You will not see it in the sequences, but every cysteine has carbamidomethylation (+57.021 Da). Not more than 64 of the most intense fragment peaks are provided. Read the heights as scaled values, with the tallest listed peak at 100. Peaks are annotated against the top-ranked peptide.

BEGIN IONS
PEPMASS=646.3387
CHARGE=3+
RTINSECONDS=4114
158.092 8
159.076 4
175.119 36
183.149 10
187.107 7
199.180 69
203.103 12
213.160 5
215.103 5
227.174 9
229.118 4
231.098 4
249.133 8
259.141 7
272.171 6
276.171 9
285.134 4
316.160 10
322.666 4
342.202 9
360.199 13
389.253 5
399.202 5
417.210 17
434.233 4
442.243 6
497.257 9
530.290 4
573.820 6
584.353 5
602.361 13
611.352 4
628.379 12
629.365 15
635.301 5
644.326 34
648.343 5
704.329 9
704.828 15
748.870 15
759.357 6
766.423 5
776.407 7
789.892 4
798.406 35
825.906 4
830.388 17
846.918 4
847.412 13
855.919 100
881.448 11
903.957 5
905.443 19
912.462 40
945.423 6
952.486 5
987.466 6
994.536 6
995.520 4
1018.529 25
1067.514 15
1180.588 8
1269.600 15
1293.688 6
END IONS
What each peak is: 855.919 y(15)²⁺, 199.180 a(2), 912.462 y(16)²⁺, 175.119 y(1), 798.406 y(14)²⁺, 644.326 y(5), 830.388 y(7), 1269.600 y(11), 748.870 y(13)²⁺, 360.199 y(3), 847.412 y(15)-NH3²⁺, 497.257 y(4), 227.174 b(2), 342.202 b(3), 249.133 y(4)²⁺, 158.092 y(1)-NH3, 187.107 DV-CO internal, 945.423 y(8), 759.357 y(6), 1293.688 b(12), 442.243 DVAR internal, 903.957 y(16)-NH3²⁺, 635.301 y(11)²⁺, 215.103 DV internal, 846.918 y(15)-H2O²⁺, 322.666 y(5)²⁺, 229.118 ID internal, 285.134 FH internal, 789.892 y(14)-NH3²⁺
Best candidate: IIDVARPNLDADFHGQR [firm, 99%]
Modifications: none; Calculated mass: 1935.9915 Da; Intensity explained: 62%; Bonds covered: 12 of 16; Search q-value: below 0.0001; Protein: Phosphoribosylformylglycinamidine cyclo-ligase (purM, Q1LJ92); Location: 205-221; Taxon: Cupriavidus metallidurans; Observed mass: 1935.994 Da

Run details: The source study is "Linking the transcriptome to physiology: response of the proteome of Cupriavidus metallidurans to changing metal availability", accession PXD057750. Material from Cupriavidus metallidurans CH34 was analysed. Recorded for this sample: medium: Tris-buffered mineral salt medium with sodium gluconate. The digest was prepared with trypsin. Spectra were acquired by HCD fragmentation; the instrument was Orbitrap Exploris 480.